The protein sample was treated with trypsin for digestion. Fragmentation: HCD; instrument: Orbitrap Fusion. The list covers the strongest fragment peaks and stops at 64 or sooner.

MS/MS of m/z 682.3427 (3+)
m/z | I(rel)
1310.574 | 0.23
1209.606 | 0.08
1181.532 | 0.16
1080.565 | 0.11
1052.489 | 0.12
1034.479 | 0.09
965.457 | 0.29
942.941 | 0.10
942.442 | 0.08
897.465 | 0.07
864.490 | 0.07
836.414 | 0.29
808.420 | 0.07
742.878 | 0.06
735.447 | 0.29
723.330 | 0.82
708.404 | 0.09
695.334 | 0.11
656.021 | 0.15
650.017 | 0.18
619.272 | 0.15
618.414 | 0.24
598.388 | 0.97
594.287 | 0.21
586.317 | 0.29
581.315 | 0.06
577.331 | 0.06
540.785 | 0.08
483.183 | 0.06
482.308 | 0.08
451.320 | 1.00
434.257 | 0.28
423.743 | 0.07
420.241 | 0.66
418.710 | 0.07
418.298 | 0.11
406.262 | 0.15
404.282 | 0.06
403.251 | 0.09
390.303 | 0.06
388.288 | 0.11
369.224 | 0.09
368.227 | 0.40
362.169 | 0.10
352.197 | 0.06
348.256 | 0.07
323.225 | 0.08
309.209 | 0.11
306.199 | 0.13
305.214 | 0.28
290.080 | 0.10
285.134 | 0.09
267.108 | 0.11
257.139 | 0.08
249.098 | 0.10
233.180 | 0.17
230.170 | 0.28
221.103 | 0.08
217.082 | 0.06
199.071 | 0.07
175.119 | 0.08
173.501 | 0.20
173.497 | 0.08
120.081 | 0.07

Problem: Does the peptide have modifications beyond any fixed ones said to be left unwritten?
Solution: Yes. Reportable: a TMTpro tag on the N-terminus, carbamidomethylation on C2 and a TMTpro tag on K11.

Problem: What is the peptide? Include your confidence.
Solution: (tmtpro)-EC(cam)EIESEEHFK(tmtpro)
ID confidence: 99%
Alternatives: n/a

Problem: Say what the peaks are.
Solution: 120.08 [imm. F], 199.07 [int ES-H2O], 217.08 [int ES], 249.10 [int EH-H2O], 257.14 [int HF-CO], 267.11 [int EH], 285.13 [int HF], 290.08 [int C(cam)E], 305.21 [tag ion], 368.23 [y3^2], 406.26 [a1], 423.74 [y4-H2O^2], 434.26 [b1], 451.32 [y1], 483.18 [int SEEH], 540.79 [y6^2], 594.29 [b2], 598.39 [y2], 695.33 [a3], 723.33 [b3], 735.45 [y3], 808.42 [a4], 836.41 [b4], 864.49 [y4], 965.46 [b5], 1034.48 [b6-H2O], 1052.49 [b6], 1080.57 [y6], 1181.53 [b7], 1209.61 [y7], 1310.57 [b8]

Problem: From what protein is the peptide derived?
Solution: Coiled-coil domain-containing protein 39 (Ccdc39, D3Z8K2), residues 77 to 87 (other genes whose proteins hold it: 1).

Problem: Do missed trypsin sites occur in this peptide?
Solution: Missed sites: 0.